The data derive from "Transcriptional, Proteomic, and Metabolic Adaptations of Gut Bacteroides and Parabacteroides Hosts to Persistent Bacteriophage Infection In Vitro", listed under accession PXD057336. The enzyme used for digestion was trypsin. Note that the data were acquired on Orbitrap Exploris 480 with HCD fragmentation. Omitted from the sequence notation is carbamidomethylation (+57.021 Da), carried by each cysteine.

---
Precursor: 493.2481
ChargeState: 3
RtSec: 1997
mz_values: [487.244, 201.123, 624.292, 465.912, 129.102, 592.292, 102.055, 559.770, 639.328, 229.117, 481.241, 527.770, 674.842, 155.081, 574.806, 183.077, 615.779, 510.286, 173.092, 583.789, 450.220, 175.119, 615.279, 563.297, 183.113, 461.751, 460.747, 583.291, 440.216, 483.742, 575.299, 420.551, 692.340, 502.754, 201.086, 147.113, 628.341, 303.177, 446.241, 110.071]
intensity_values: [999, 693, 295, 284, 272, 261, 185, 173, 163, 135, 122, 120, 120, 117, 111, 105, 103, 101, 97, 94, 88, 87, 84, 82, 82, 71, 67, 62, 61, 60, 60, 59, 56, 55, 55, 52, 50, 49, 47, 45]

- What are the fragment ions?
  precursor-H2O³⁺	487.244
a1	102.055
y10²⁺	639.328
y11²⁺	674.842
y9²⁺	574.806
b2-H2O	183.077
y8²⁺	510.286
a2	173.092
y3	450.220
y1	175.119
y4	563.297
y5	692.340
b2	201.086
y5-CH4SO	628.341
y2	303.177
y7²⁺	446.241

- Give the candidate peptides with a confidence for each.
  EAEEKAKELM(ox)QR (firm, 99%)

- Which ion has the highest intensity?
  m/z 487.244 is identified as precursor-H2O³⁺, representing the whole peptide after loss of water.

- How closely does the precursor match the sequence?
  The computed m/z is 493.2487; the error is therefore -1.2 ppm.

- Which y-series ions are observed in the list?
  y1, y2, y3, y4, y5, y7, y8, y9, y10 and y11.